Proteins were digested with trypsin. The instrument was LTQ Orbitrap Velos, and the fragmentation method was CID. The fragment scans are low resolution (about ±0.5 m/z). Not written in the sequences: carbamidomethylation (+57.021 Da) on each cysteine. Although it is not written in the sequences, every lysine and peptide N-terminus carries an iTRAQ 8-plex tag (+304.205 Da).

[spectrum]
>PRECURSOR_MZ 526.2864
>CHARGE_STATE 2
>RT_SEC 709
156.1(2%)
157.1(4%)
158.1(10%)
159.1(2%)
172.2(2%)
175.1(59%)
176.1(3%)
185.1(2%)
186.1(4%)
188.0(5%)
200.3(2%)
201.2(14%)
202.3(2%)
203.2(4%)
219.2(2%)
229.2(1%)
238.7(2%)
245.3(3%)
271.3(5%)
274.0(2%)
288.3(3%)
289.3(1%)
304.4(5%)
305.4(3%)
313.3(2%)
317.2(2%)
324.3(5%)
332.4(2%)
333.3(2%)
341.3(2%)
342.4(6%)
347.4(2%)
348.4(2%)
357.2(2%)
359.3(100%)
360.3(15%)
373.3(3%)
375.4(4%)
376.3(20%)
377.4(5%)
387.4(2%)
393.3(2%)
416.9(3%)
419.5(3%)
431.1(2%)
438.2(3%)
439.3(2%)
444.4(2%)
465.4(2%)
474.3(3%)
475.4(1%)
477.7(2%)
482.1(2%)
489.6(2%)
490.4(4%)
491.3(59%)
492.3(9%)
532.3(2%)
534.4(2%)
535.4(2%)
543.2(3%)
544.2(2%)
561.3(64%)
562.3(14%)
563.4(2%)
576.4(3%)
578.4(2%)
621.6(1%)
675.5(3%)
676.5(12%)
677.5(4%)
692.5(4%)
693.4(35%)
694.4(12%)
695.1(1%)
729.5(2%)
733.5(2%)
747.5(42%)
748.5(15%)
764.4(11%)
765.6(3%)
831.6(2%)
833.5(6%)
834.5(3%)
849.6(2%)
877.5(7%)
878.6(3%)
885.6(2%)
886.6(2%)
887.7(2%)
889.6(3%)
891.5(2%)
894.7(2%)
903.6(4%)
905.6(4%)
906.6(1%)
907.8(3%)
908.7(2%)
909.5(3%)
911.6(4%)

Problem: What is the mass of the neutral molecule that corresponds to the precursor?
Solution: M = (m/z − 1.00728) × 2 = 1050.558 Da.

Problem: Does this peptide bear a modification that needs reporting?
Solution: No modification to report.

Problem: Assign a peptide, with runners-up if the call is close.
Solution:
  ADSDAIR, almost certain, 99%

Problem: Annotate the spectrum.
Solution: 359.3 = y3, 561.3 = y5, 175.1 = y1, 491.3 = b2, 693.4 = b4, 376.3 = b1, 360.3 = y3 iso1, 562.3 = y5 iso1, 676.5 = y6, 694.4 = b4 iso1, 764.4 = b5, 158.1 = y1-NH3, 492.3 = b2 iso1, 877.5 = b6, 377.4 = b1 iso1, 157.1 = y1-H2O, 677.5 = y6 iso1, 765.6 = b5 iso1, 474.3 = y4, 878.6 = b6 iso1, 675.5 = b4-H2O, 288.3 = y2, 341.3 = y3-H2O, 578.4 = b3

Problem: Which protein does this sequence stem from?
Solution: 55 kDa erythrocyte membrane protein (Mpp1, Q6F6B2, Rattus norvegicus), residues 418 to 424.

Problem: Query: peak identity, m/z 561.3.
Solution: What appears at m/z 561.3 is y5, namely the last 5 residues (SDAIR), charge 1+.